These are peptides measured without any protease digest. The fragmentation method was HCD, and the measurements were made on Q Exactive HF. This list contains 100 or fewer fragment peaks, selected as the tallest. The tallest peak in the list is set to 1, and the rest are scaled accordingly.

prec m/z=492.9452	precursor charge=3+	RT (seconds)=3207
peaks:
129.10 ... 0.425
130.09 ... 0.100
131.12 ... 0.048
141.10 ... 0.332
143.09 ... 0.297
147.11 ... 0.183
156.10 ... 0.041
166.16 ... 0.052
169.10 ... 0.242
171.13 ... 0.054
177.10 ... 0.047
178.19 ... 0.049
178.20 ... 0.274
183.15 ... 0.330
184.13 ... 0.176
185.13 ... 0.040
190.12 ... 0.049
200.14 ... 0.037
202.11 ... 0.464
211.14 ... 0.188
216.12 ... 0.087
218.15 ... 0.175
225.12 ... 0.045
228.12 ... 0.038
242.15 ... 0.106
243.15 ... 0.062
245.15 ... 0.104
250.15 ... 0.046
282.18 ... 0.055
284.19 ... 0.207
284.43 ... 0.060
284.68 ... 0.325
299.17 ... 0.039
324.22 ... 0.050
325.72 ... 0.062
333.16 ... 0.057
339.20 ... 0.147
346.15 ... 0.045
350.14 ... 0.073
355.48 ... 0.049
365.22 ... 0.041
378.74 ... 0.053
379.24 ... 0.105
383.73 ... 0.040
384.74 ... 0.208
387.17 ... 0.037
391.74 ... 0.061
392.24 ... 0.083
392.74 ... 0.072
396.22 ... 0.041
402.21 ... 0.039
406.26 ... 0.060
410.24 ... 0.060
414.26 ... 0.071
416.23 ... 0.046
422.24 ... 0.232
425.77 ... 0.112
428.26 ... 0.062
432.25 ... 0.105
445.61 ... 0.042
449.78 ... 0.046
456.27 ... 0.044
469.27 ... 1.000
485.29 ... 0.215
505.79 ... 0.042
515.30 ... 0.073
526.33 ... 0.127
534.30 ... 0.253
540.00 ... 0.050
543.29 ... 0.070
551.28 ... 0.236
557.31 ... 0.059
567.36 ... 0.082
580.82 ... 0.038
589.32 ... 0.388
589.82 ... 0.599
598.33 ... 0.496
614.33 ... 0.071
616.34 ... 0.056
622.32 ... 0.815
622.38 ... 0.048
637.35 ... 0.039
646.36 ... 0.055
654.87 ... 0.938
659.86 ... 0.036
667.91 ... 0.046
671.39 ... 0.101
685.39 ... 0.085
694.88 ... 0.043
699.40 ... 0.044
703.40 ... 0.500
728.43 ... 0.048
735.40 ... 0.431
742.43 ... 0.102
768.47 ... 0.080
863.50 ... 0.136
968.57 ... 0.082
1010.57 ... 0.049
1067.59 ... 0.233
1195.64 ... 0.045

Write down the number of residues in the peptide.
Peptide length = 14 residues.

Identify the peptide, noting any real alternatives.
APLQGFKIAEGFAK
Certainty: near certain

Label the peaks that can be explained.
y1 = 147.11 | y2 = 218.15 | y3 = 365.22 | y4 = 422.24 | y5 = 551.28 | y6 = 622.32 | y7 = 735.40 | y8 = 863.50 | y8^2+ = 432.25 | y9 = 1010.57 | y9^2+ = 505.79 | y10 = 1067.59 | y10^2+ = 534.30 | y11 = 1195.64 | y11^2+ = 598.33 | y12^2+ = 654.87 | y13^2+ = 703.40 | y13^3+ = 469.27 | b2 = 169.10 | b3 = 282.18 | b4 = 410.24 | b6 = 614.33 | b7 = 742.43 | b8^2+ = 428.26 | y1-18 = 129.10 | y1-17 = 130.09 | y2-18 = 200.14 | y11-18^2+ = 589.32 | y11-17^2+ = 589.82 | y12-17^2+ = 646.36 | y13-17^2+ = 694.88 | a2 = 141.10 | int PL-28 = 183.15 | int IA = 185.13 | int PL = 211.14 | int LQ = 242.15 | int LQG = 299.17 | int QGF = 333.16 | int PLQ = 339.20 | int PLQG = 396.22 | int PLQGF = 543.29 | int PLQGFK = 671.39